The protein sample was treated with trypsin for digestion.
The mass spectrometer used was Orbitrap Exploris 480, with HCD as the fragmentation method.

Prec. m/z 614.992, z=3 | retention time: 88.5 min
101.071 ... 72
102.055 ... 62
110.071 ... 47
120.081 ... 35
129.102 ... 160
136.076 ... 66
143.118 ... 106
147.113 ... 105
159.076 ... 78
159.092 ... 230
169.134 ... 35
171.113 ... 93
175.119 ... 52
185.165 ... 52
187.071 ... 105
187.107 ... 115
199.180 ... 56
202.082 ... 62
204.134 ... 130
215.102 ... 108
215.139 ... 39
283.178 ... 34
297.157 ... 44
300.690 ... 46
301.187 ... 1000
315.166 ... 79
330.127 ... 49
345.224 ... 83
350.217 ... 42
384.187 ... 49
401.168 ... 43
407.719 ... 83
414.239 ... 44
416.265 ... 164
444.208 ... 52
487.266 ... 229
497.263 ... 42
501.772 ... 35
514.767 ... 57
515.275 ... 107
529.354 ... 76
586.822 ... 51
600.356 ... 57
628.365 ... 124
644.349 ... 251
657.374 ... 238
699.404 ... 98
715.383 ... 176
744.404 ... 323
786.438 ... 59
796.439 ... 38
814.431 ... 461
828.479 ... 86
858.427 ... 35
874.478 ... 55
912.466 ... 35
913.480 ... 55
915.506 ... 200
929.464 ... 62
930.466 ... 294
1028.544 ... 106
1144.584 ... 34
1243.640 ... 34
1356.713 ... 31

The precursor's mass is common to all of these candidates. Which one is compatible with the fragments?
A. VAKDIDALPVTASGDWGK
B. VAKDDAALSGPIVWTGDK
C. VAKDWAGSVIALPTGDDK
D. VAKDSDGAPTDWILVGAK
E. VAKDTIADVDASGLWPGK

The answer is E.

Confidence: very high
Explained peaks: 129.10 y1-H2O+; 143.12 a2+; 147.11 y1+; 159.08 internal-AS; 159.09 imm. W; 171.11 b2+; 187.07 internal-AD; 187.11 y2-NH3+; 204.13 y2+; 215.10 internal-DV; 215.14 internal-TI; 283.18 y3-H2O+; 301.19 y3+; 315.17 internal-AKD; 330.13 internal-DVD; 401.17 internal-ADVD; 407.72 b8++; 414.24 b4+; 487.27 y4+; 497.26 b5-H2O+; 514.77 b10++; 515.28 b5+; 600.36 y5+; 628.37 b6+; 657.37 y6+; 699.40 b7+; 715.38 y14++; 744.40 y7+; 786.44 a8+; 814.43 b8+; 912.47 y9-H2O+; 930.47 y9+; 1028.54 b10+; 1144.58 y11+; 1356.71 b14+
Apparently also in the isolation window: VIHVLTHDSIGVGEDGPTHQPVEQLAGLR (5+, m/z 615.73): 175.12 y1+; 345.22 y3+; 350.22 b3+; 416.27 y4+; 915.51 b8+